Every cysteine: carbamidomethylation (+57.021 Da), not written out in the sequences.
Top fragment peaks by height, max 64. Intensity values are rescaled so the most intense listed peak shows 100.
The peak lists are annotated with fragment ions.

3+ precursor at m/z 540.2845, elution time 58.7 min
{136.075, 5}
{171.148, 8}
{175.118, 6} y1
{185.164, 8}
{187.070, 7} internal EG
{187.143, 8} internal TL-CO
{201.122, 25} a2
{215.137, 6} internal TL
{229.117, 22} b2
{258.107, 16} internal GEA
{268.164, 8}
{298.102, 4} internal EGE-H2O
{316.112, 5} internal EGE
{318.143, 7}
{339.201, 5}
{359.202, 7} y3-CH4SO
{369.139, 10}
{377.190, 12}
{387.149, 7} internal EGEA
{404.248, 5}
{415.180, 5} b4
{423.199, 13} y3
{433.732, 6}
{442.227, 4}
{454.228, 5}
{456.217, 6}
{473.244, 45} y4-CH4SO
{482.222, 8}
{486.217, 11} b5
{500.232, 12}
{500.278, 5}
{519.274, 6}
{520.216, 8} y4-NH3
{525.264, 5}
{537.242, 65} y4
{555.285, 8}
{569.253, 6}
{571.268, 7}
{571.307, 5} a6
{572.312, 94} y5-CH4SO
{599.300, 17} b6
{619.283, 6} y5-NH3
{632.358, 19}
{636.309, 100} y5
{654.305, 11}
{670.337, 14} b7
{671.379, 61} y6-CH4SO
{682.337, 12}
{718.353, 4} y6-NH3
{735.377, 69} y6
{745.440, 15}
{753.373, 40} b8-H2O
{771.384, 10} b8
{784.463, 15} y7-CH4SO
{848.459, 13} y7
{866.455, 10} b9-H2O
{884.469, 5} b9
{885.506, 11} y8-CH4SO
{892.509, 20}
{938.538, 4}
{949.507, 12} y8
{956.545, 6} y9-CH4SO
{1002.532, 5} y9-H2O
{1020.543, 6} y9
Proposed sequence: VEGEALATLVVNTM(+15.99)R 99%
Mods: oxidation on M14
Chemical formula: C68H119N19O24S
Calculated mass: 1617.8396 Da
Explained intensity: 77%
Backbone bonds with an ion: 11 of 14
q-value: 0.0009
Stretches of unproven order: V1-E2, G3-E4, T13-M14

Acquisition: Proteolysis: trypsin. MS instrument: Orbitrap Fusion Lumos | fragmentation: HCD.